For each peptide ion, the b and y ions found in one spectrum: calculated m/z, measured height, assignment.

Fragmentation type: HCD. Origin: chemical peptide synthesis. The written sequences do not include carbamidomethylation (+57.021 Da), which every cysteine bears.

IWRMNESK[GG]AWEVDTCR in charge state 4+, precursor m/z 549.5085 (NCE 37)
175.119	38	y1
335.150	13	y2
436.197	72	y3
456.272	8	b3
551.224	100	y4
587.312	5	b4
650.293	74	y5
701.355	16	b5
773.367	5	b11++
779.335	50	y6
830.398	14	b6
917.430	12	b7
965.415	28	y7
1036.452	17	y8

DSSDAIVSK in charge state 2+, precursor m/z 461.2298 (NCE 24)
147.113	8	y1
203.066	39	b2
234.145	17	y2
290.098	2	b3
333.213	20	y3
360.200	7	y7++
403.716	6	y8++
405.125	3	b4
446.297	13	y4
476.162	6	b5
517.334	19	y5
589.246	4	b6
632.361	36	y6
688.315	1	b7
719.393	100	y7
806.425	2	y8

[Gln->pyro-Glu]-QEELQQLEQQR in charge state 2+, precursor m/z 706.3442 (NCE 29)
175.119	43	y1
241.082	26	b2
303.178	23	y2
370.124	76	b3
401.214	4	y6++
431.236	57	y3
483.209	49	b4
521.786	4	y8++
560.279	87	y4
611.267	21	b5
673.363	95	y5
739.326	24	b6
801.421	100	y6
852.410	14	b7
929.480	41	y7
1042.564	4	y8
1109.511	22	b9

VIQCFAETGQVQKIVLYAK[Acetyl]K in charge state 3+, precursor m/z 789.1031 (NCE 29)
147.113	23	y1
213.160	35	b2
317.218	30	y2
341.218	24	b3
388.255	23	y3
551.319	24	y4
664.403	32	y5
708.932	10	y12++
759.456	42	y13++
763.471	21	y6
823.977	29	y14++
859.496	66	y15++
876.555	21	y7
933.030	69	y16++
1013.046	100	y17++
1077.075	51	y18++